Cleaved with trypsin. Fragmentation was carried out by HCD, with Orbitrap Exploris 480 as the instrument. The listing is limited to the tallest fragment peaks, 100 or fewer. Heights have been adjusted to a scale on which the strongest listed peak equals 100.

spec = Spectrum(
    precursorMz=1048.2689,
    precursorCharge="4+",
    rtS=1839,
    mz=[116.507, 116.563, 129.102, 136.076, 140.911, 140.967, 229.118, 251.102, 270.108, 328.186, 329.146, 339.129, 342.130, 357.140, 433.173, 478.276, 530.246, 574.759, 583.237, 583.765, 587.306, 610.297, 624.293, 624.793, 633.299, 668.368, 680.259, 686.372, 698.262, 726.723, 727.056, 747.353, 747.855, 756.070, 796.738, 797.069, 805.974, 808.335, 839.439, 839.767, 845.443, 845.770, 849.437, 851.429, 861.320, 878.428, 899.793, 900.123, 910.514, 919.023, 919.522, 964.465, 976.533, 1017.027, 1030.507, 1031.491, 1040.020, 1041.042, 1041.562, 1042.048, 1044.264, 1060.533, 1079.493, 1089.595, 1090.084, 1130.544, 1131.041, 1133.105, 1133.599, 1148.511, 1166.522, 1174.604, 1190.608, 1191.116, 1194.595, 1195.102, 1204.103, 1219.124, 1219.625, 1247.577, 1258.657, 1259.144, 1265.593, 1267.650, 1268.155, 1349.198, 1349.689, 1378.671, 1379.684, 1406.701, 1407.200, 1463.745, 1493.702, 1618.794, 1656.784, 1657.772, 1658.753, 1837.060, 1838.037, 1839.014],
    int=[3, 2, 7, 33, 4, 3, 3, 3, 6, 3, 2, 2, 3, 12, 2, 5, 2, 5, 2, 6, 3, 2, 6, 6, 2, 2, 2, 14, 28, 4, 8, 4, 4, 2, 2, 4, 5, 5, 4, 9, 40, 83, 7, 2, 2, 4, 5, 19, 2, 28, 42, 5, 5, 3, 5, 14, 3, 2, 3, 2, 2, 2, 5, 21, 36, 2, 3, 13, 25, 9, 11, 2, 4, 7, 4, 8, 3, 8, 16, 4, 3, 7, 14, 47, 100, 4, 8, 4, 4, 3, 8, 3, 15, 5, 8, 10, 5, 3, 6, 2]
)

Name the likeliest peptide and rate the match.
{"KLDETVYDDSVLDYPGDSPEDPEPLLIHRESYNLKK": "99%"}

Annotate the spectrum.
y1-H2O at 129.102, immonium Y at 136.076, PGD internal at 270.108, VLD internal at 328.186, PED internal at 342.130, PGDS internal at 357.140, DYPG internal at 433.173, b10-H2O²⁺ at 574.759, PGDSPE internal at 583.237, b10²⁺ at 583.765, b5 at 587.306, b11-H2O²⁺ at 624.293, b11-NH3²⁺ at 624.793, b11²⁺ at 633.299, b6-H2O at 668.368, b6 at 686.372, y18³⁺ at 726.723, y18³⁺ 13C at 727.056, b13²⁺ at 747.353, b13²⁺ 13C at 747.855, y13²⁺ at 805.974, y22³⁺ at 845.443, y22³⁺ 13C at 845.770, b7 at 849.437, y23³⁺ at 899.793, y15-NH3²⁺ at 910.514, y15²⁺ at 919.023, y15²⁺ 13C at 919.522, b8 at 964.465, y16²⁺ at 976.533, y17²⁺ at 1041.042, b9 at 1079.493, y18²⁺ at 1089.595, y19²⁺ at 1133.105, y19²⁺ 13C at 1133.599, b10-H2O at 1148.511, b10 at 1166.522, y20²⁺ at 1190.608, y20²⁺ 13C at 1191.116, y21²⁺ at 1219.124, y21²⁺ 13C at 1219.625, b11-H2O at 1247.577, y22-H2O²⁺ at 1258.657, y22-NH3²⁺ at 1259.144, b11 at 1265.593, y22²⁺ at 1267.650, y22²⁺ 13C at 1268.155, y23²⁺ at 1349.198, y23²⁺ 13C at 1349.689, b12 at 1378.671, b12 13C at 1379.684, y24²⁺ at 1406.701, y24²⁺ 13C at 1407.200, b13 at 1493.702, b14 at 1656.784, y15 at 1837.060

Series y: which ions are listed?
y13, y15, y16, y17, y18, y19, y20, y21, y22, y23 and y24.

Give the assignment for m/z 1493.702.
m/z 1493.702: b13, the first 13 residues (KLDETVYDDSVLD), charge 1+.

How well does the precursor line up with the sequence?
The calculated value is m/z 1048.2668, and the resulting error is +2.0 ppm.

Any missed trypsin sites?
Count: 3. Location: after K1, R29 and K35.